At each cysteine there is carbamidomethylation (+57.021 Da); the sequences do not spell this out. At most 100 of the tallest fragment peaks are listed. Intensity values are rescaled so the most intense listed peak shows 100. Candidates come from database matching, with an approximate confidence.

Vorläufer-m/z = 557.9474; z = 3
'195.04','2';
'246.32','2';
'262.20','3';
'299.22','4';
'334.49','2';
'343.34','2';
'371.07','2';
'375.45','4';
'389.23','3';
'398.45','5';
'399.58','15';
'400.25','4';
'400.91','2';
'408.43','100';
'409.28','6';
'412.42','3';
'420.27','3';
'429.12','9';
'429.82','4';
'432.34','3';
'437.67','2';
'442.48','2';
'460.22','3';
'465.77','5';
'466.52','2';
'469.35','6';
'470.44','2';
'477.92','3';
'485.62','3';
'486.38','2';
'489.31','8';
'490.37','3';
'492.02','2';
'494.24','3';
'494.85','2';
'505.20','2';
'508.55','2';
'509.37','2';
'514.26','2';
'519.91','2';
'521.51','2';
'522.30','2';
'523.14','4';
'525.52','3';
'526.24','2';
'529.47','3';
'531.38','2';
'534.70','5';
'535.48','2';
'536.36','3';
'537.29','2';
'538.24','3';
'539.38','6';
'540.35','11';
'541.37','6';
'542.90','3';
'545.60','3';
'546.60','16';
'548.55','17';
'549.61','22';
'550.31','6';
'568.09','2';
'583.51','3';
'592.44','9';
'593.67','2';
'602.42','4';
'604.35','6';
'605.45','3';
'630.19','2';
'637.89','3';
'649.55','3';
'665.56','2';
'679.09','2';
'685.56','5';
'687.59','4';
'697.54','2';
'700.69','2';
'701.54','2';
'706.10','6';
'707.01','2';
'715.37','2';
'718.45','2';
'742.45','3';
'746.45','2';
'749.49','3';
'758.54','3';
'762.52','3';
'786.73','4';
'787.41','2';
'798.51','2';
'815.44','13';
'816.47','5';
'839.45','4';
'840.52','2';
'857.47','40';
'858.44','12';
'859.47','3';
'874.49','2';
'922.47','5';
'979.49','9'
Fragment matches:
| m/z | ion |
|---|---|
| 262.20 | y2+ |
| 489.31 | y4+ |
| 604.35 | y5+ |
| 718.45 | y6+ |
| 815.44 | y7+ |
| 408.43 | y7++ |
| 465.77 | y8++ |
| 494.24 | y9++ |
| 637.89 | y12++ |
| 299.22 | b3+ |
| 469.35 | b5+ |
| 742.45 | b8+ |
| 857.47 | b9+ |
| 429.12 | b9++ |
| 592.44 | b12++ |
| 539.38 | b6-NH3+ |
| 470.44 | b5+ isotope |
| 490.37 | y4+ isotope |
| 605.45 | y5+ isotope |
| 816.47 | y7+ isotope |
| 858.44 | b9+ isotope |
Peptide: KAVVASEGDPNDNLSR
Confidence: 0.99
Modified residues: none
Elemental formula: C68H114N22O27
Mass error: -1.2 ppm
Share of listed intensity explained: 46%
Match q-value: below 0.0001
Protein: MYND-type domain-containing protein (CGI_10014058, K1PK64)
Neutral mass: 1670.820 Da

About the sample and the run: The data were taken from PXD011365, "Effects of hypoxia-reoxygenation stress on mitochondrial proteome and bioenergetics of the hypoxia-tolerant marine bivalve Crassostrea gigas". Sample: Magallana gigas. Gill mitochondria isolated; total proteins separated by 1D PAGE and in-gel trypsin digested (LTQ Orbitrap Classic), or phosphoproteins enriched with Pro-Q Diamond, short 1D PAGE cleanup, in-gel digestion, StageTips; C18 nanoLC, data-dependent CID MS/MS on LTQ Orbitrap Velos. The sample: material: gill mitochondria; extract: phosphoprotein-enriched mitochondrial proteins. The protease here was trypsin. The fragment scans are low resolution (about ±0.5 m/z).